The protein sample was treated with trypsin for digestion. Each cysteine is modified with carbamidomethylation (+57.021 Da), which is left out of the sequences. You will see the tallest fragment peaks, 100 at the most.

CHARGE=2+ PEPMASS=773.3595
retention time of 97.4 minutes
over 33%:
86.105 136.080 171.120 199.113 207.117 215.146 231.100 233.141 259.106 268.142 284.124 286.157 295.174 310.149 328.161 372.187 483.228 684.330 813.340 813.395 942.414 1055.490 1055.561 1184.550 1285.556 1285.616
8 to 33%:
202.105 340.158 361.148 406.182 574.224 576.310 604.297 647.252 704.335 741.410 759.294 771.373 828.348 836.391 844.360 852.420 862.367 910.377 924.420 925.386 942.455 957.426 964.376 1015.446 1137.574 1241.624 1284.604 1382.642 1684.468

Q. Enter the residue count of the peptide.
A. Peptide length = 12 residues.

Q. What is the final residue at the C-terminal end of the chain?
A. R, arginine.

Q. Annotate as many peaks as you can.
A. 136.08 is a(1), 1285.62 is y(10), 1055.49 is y(8), 1184.55 is y(9), 684.33 is y(5), 942.41 is y(7), 286.16 is y(2)-NH3, 813.40 is y(6), 604.30 is b(5), 1382.64 is y(11), 844.36 is b(7)-H2O, 862.37 is b(7), 924.42 is y(7)-H2O, 925.39 is y(7)-NH3

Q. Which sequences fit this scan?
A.
  YPTELEEFYAQR (confidence 99%)

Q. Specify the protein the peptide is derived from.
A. GNAT family N-acetyltransferase (HGK51_04540, A0ABD7CDA3, Helicobacter pylori), residues 10 to 21; number of other genes with the same peptide: 3.